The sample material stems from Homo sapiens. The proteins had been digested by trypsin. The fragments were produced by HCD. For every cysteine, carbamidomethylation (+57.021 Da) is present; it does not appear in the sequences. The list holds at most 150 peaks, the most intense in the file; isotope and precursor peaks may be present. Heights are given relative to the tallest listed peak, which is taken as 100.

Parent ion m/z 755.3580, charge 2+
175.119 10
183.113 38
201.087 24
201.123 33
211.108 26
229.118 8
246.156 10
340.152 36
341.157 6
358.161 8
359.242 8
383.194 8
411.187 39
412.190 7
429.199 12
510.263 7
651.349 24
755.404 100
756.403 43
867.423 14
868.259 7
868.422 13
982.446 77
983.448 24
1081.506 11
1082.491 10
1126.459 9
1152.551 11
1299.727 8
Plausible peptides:
* EVEAVDSEYQ[Deamidated]LAR | near certain, 99%
Modified residues: deamidation on Q10
Mass error: +1.3 ppm
Explained intensity: 65%
Cleavages seen: 9 of 12
Protein match: Nardilysin (NRDC, O43847)
Residues: 307-319
Species: Homo sapiens
Measured neutral mass: 1508.701 Da
Fragment ions: 175.12 [y1]; 201.09 [internal EA]; 201.12 [a2]; 211.11 [b2-H2O]; 229.12 [b2]; 246.16 [y2]; 340.15 [b3-H2O]; 341.16 [b3-H2O 13C]; 358.16 [b3]; 359.24 [y3]; 411.19 [b4-H2O]; 412.19 [b4-H2O 13C]; 429.20 [b4]; 510.26 [b5-H2O]; 651.35 [y5]; 867.42 [y7]; 868.42 [y7 13C]; 982.45 [y8]; 983.45 [y8 13C]; 1081.51 [y9]; 1152.55 [y10]